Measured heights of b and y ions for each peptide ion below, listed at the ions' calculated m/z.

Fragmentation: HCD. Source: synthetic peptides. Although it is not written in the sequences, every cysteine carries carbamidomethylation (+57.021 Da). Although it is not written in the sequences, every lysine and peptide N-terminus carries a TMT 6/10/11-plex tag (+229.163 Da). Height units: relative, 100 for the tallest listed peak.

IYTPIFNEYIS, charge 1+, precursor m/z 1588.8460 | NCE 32
343.254 35 b1
506.318 56 b2
607.365 100 b3
704.418 3 b4
817.502 50 b5
964.570 25 b6
982.488 4 y8
1078.613 22 b7
1207.656 41 b8
1370.719 30 b9
1483.803 13 b10

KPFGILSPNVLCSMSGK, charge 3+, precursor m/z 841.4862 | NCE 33
294.218 5 b1++
376.276 9 y1
416.278 3 b3++
433.297 31 y2
444.789 11 b4++
449.720 4 y6++
501.331 35 b5++
520.329 54 y3
557.873 57 b6++
587.428 36 b1
601.389 100 b7++
649.915 2 b8++
651.370 29 y4
661.344 18 y10++
704.860 2 y11++
706.937 97 b9++
738.402 58 y5
756.471 74 b10++
813.013 30 b11++
831.549 2 b3
888.571 6 b4
893.029 8 b12++
898.432 83 y6
936.544 6 b13++
968.515 1 y16++
1001.655 16 b5
1011.516 46 y7
1045.581 2 b15++
1110.585 8 y8
1114.739 20 b6
1201.771 32 b7
1224.628 6 y9
1321.681 19 y10
1408.713 7 y11
1412.867 4 b9
1511.935 2 b10
1625.019 1 b11

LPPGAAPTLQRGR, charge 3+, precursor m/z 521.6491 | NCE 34
175.119 4 y1
232.140 2 y2
315.196 2 y5++
343.254 40 b1
414.246 16 y7++
440.307 2 b2
449.764 4 y8++
485.283 2 y9++
513.794 4 y10++
516.300 7 y4
562.320 17 y11++
594.381 11 b4
610.847 100 y12++
629.384 2 y5
665.418 14 b5
694.914 2 b12++
730.432 1 y6
736.456 10 b6
827.485 4 y7
1123.633 1 y11

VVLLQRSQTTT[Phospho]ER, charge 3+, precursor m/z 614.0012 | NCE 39
175.119 100 y1
304.162 35 y2
329.239 36 b1
428.307 46 b2
469.821 17 b6++
513.337 5 b7++
541.391 73 b3
577.366 19 b8++
627.890 16 b9++
654.475 33 b4
678.414 6 b10++
782.534 10 b5

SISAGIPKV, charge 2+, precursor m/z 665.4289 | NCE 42
317.202 47 b1
430.286 19 b2
475.344 7 y2
517.318 19 b3
572.397 100 y3
588.355 16 b4
606.889 5 b8++
645.377 69 b5
685.481 4 y4
742.502 6 y5
758.461 26 b6
813.540 3 y6
900.572 5 y7
1013.656 1 y8

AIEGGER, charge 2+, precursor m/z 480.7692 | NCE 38
175.119 100 y1
301.207 33 b1
304.162 6 y2
414.291 25 b2
418.204 51 y4
543.334 40 b3
547.247 12 y5
600.355 21 b4
657.377 41 b5
660.331 23 y6
786.419 42 b6

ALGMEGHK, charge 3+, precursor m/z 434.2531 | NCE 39
257.171 28 y2++
285.682 8 y3++
301.207 19 b1
376.276 100 y1
414.291 12 b2
471.313 54 b3
513.335 10 y2
570.356 13 y3
602.353 20 b4
699.399 4 y4
731.396 10 b5
788.417 9 b6

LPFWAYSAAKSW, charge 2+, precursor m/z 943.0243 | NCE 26
343.254 75 b1
440.307 2 b2
587.375 8 b3
649.387 7 y3
720.424 8 y4
771.901 16 y11++
773.455 11 b4
791.461 7 y5
797.463 25 b10++
840.979 20 b11++
844.492 11 b5
878.493 15 y6
1007.555 7 b6
1041.557 19 y7
1094.587 4 b7
1112.594 19 y8
1165.624 4 b8
1236.661 5 b9
1298.673 10 y9
1445.741 3 y10
1542.794 100 y11

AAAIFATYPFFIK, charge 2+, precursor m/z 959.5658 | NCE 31
301.207 19 b1
372.244 25 b2
376.276 46 y1
443.282 66 b3
489.360 25 y2
556.366 66 b4
636.428 18 y3
703.434 38 b5
774.471 38 b6
783.497 5 y4
875.519 39 b7
880.549 100 y5
1038.582 20 b8
1043.613 32 y6
1144.660 22 y7
1215.698 25 y8
1362.766 35 y9
1475.850 10 y10
1617.924 5 y12

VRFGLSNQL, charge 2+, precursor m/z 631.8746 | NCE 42
132.102 32 y1
260.160 11 y2
329.239 44 b1
345.218 25 b4++
374.203 3 y3
401.760 14 b5++
445.276 40 b6++
485.340 17 b2
502.298 100 b7++
566.327 35 b8++
574.320 2 y5
689.430 16 b4
802.514 14 b5
889.546 17 b6
934.510 6 y8
1003.589 41 b7
1131.647 2 b8